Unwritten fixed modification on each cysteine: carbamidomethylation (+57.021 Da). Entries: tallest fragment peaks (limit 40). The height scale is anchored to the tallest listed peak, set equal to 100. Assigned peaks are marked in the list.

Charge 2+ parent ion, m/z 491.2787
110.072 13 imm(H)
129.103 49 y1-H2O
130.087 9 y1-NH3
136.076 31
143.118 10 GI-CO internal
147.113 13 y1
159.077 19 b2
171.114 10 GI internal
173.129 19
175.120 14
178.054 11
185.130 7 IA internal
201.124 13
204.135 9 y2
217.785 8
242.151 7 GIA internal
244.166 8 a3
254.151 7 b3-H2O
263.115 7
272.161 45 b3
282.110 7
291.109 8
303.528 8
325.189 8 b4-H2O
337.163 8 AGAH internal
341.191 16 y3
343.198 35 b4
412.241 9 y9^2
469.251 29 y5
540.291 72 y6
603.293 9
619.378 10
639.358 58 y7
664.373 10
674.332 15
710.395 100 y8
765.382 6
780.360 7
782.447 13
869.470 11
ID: TGIAVAGAHGK
Confidence in the match: 0.99
Modifications: none | Monoisotopic mass: 980.5403 Da | Explained intensity: 72% | Bonds covered: 8 of 10 | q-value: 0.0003 | Measured neutral mass: 980.543 Da | Residues whose order the peaks leave open: T1-G2, G7-A8

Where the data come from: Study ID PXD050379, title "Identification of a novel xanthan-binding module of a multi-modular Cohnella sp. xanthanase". Source organism: Cohnella sp. Culture supernatants in LDS buffer, short NuPAGE run, in-gel trypsin digestion; nanoLC C18 110 min gradient on Q Exactive HF-X, positive DDA HCD; MaxQuant LFQ. The proteins were cleaved with trypsin. Acquired with HCD fragmentation.